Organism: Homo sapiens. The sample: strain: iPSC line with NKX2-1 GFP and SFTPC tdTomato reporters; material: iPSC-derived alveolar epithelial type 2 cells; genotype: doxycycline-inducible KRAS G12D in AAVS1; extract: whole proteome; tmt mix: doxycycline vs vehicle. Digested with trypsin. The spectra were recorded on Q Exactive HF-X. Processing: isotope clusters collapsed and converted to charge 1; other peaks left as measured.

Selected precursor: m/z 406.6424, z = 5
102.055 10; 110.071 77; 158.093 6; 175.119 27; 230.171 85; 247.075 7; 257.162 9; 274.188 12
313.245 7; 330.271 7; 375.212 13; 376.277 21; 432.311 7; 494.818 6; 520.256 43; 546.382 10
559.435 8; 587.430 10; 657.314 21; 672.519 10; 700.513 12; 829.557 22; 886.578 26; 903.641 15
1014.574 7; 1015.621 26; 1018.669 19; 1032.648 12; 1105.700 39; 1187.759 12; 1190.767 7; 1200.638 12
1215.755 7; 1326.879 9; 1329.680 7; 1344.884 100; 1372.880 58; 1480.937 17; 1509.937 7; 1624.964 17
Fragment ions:
| m/z | ion |
|---|---|
| 175.12 | y1 +R |
| 274.19 | y2 +V |
| 520.26 | y4 +DM |
| 657.31 | y5 +H |
| 1014.57 | y6 +K[+229.1629] |
| 1200.64 | y8 +GE |
| 1329.68 | y9 +E |
| 587.43 | b1 +[+229.1629]-K[+229.1629] |
| 700.51 | b2 +I |
| 829.56 | b3 +E |
| 886.58 | b4 +G |
| 1015.62 | b5 +E |
| 1372.88 | b6 +K[+229.1629] |
| 1509.94 | b7 +H |
| 1624.96 | b8 +D |
| 158.09 | y1-NH3 |
| 257.16 | y2-NH3 |
| 559.44 | a1 |
| 672.52 | a2 |
| 1344.88 | a6 |
| 247.08 | int DM |
| 102.06 | immonium E |
| 110.07 | immonium H |
| 230.17 | whole tag |
Shortlist: {"[+229.1629]-K[+229.1629]IEGEK[+229.1629]HDMVR": 0.99}
Formula: C80[13C]12H156N21[15N]3O24S; Intensity explained: 75%; Backbone bonds with an ion: 10 of 10; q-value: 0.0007; Source protein: Beta-catenin-like protein 1 (CTNNBL1, Q8WYA6); Location: 458-468; Taxon: Homo sapiens; Measured neutral mass: 2028.176 Da; Order not shown by the fragments: none